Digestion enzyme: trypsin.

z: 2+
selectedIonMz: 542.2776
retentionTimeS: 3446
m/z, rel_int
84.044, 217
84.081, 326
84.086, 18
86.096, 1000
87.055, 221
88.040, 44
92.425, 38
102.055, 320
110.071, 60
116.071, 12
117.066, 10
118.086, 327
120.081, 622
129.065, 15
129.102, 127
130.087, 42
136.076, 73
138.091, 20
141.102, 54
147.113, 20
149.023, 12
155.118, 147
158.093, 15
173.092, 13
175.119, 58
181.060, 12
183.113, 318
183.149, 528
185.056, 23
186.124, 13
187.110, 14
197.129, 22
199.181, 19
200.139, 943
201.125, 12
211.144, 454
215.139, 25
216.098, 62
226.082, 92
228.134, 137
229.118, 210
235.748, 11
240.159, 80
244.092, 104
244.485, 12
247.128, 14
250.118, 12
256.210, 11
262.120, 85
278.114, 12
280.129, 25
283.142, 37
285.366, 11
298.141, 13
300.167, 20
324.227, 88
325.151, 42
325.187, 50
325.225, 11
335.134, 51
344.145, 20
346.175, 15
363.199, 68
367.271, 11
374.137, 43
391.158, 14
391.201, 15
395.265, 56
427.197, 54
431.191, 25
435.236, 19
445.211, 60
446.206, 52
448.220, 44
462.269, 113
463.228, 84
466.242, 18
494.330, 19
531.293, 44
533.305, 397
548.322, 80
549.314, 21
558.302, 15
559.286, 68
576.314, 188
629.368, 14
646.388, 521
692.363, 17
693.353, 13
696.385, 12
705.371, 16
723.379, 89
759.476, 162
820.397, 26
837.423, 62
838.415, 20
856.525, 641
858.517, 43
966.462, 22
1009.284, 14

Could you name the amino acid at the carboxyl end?
Valine [V].

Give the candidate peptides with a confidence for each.
1. KGNYLFNEV, 99%

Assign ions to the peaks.
84.044 [E-H2O immonium]; 84.081 [K-NH3 immonium]; 86.096 [L/I immonium]; 87.055 [N immonium]; 102.055 [E immonium]; 118.086 [y1+]; 120.081 [F immonium]; 136.076 [Y immonium]; 186.124 [b2+]; 229.118 [y2-H2O+]; 247.128 [y2+]; 283.142 [b3-NH3+]; 300.167 [b3+]; 335.134 [GNY internal]; 344.145 [y3-NH3+]; 391.158 [FNE internal]; 391.201 [NYL internal]; 435.236 [a4+]; 445.211 [b4-H2O+]; 446.206 [b4-NH3+]; 448.220 [GNYL internal]; 463.228 [b4+]; 548.322 [a5+]; 558.302 [b5-H2O+]; 559.286 [b5-NH3+]; 576.314 [b5+]; 705.371 [b6-H2O+]; 723.379 [b6+]; 820.397 [b7-NH3+]; 837.423 [b7+]; 838.415 [b7+ M+1]; 966.462 [b8+]

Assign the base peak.
m/z 86.096, ion L/I immonium, the immonium ion of leucine or isoleucine.